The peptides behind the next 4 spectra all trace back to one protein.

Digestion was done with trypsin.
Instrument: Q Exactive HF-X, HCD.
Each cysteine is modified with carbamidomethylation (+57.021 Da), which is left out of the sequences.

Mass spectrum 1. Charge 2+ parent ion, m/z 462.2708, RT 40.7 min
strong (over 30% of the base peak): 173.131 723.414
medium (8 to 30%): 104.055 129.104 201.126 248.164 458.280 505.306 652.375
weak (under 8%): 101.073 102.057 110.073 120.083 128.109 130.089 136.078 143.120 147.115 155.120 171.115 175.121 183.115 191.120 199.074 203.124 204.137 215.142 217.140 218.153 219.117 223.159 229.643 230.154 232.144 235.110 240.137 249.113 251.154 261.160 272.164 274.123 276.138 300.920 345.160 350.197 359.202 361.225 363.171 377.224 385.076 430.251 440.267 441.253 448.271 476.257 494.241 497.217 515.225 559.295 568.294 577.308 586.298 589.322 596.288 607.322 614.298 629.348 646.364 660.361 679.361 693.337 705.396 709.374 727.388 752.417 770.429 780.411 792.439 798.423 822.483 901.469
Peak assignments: 173.131 a2, 723.414 y7, 201.126 b2, 129.104 y1-H2O, 652.375 y6, 248.164 y2, 505.306 y5, 147.115 y1, 363.171 internal AFGS, 120.083 imm. F, 272.164 b3, 130.089 y1-NH3, 191.120 internal AF-CO, 705.396 y7-H2O, 219.117 internal AF, 230.154 y2-H2O, 171.115 internal VA, 143.120 internal VA-CO, 276.138 internal AFG, 476.257 b5, 822.483 y8, 183.115 b2-H2O, 215.142 internal IT
Likeliest peptide: TVAFGSITK 0.99
Probably co-isolated: ENDRVIAMPSVR [z=3] - 175.121 y1, 361.225 y3, 458.280 y4, 515.225 b4, 589.322 y5, 614.298 b5, 660.361 y6, 727.388 b6, 798.423 b7

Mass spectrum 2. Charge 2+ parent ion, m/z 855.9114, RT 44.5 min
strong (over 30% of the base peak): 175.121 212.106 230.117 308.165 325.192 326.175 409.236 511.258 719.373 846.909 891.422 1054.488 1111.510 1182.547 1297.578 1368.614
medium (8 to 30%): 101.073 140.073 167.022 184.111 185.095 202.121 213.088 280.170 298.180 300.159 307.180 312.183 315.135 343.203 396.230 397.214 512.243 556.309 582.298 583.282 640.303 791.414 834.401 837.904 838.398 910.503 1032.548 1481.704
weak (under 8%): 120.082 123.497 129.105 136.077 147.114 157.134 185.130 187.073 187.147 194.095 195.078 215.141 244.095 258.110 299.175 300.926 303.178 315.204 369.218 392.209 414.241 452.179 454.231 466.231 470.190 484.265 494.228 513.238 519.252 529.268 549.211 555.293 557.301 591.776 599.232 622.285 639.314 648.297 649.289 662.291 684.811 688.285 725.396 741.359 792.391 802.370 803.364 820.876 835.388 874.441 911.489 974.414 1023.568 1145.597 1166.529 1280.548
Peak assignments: 409.236 y3, 1111.510 y9, 846.909 p-H2O 2+, 891.422 y7, 1182.547 y10, 1368.614 y12, 1297.578 y11, 230.117 b2, 719.373 y5, 212.106 b2-H2O, 175.121 y1, 325.192 b3-H2O, 511.258 b5-H2O, 326.175 b3-NH3, 1054.488 y8, 512.243 b5-NH3, 397.214 b4-NH3, 556.309 y4, 1481.704 y13, 343.203 b3, 300.159 internal IAD, 202.121 a2, 640.303 b7-NH3, 583.282 b6-NH3, 396.230 b4-H2O, 834.401 y6, 582.298 b6-H2O, 101.073 a1, 213.088 b2-NH3, 312.183 y2, 315.135 internal ADAG, 529.268 b5, 414.241 b4, 215.141 internal TI, 741.359 y13 2+, 136.077 imm. Y, 684.811 y12 2+, 392.209 y3-NH3, 649.289 y11 2+, 187.147 internal TI-CO, 803.364 b8-NH3, 639.314 b7-H2O, 591.776 y10 2+, 120.082 imm. F, 258.110 internal ADA, 187.073 internal AD, 244.095 internal DAG, 185.130 internal IA, 315.204 a3, 157.134 internal IA-CO, 1280.548 y11-NH3
Likeliest peptide: QTIADAGYGDYFPHR 0.99

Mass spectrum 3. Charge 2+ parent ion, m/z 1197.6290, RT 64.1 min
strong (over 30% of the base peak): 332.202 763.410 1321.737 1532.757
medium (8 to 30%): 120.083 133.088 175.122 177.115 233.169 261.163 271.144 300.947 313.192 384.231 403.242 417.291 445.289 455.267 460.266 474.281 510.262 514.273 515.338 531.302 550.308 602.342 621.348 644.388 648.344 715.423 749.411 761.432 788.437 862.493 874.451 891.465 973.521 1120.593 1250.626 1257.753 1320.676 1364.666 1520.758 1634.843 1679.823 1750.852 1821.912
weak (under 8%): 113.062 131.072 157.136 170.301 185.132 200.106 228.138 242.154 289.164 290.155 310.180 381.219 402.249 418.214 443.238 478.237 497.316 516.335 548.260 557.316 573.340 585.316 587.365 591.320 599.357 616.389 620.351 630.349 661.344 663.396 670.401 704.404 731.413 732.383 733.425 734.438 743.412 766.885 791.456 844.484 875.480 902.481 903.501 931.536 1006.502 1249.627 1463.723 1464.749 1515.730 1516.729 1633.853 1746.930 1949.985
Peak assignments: 1532.757 y14, 332.202 b3, 261.163 b2, 1679.823 y15, 515.338 y4, 1750.852 y16, 1320.676 y12, 715.423 b7, 313.192 internal AIQ, 1120.593 y10, 644.388 b6, 1821.912 y17, 120.083 imm. F, 384.231 internal AIQA, 973.521 y9, 417.291 a4, 788.437 y7, 233.169 a2, 175.122 y1, 445.289 b4, 271.144 internal QAA, 862.493 b8, 289.164 y2, 902.481 y8, 402.249 y3, 1249.627 y11, 418.214 internal QAAF, 573.340 b5, 290.155 internal AAF, 1516.729 y14-NH3 isotope, 731.413 y6, 1949.985 y18, 616.389 a6, 844.484 b8-H2O, 1515.730 y14-NH3, 766.885 y14 2+
Likeliest peptide: FLAIQAAFPDAEFANGTDLLNR 0.99
Probably co-isolated: AVGLSGYLLGVNPFDQPGVEAYK [z=2] - 228.138 b3, 310.180 y2, 381.219 y3, 510.262 y4, 648.344 b7, 761.432 b8, 763.410 y7, 891.465 y8, 931.536 b10, 1006.502 y9, 1250.626 y11, 1364.666 y12, 1520.758 y14, 1633.853 y15, 1746.930 y16

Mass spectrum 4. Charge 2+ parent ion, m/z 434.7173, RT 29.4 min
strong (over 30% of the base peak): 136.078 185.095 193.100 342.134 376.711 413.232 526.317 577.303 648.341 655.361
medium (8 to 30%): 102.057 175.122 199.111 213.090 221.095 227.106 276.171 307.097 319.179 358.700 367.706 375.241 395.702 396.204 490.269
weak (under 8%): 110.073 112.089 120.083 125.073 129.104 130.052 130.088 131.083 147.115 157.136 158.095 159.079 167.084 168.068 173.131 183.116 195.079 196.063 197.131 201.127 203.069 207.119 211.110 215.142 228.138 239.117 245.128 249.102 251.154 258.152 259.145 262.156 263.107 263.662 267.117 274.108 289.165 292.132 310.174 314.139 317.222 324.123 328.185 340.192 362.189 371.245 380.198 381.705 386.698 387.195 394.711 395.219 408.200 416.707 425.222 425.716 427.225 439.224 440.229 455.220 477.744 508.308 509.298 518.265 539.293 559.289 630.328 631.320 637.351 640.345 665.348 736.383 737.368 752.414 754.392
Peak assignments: 193.100 a2, 648.341 y6, 136.078 imm. Y, 577.303 y5, 221.095 b2, 175.122 y1, 375.241 y3, 490.269 y4, 425.716 p-H2O 2+, 630.328 y6-H2O, 292.132 b3, 262.156 y2, 245.128 y2-NH3, 158.095 y1-NH3, 631.320 y6-NH3, 112.089 imm. R-NH3, 559.289 y5-H2O, 274.108 internal ASD, 387.195 internal ASDI
Likeliest peptide: GYASDISR 0.99

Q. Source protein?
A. Aminopeptidase P family protein (ykvY, A0A1D2LE84, Brochothrix thermosphacta).

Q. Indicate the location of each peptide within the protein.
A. FLAIQAAFPDAEFANGTDLLNR (113-134), GYASDISR (230-237), TVAFGSITK (238-246), QTIADAGYGDYFPHR (281-295).

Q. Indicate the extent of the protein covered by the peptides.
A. 54 out of 365 residues (15%).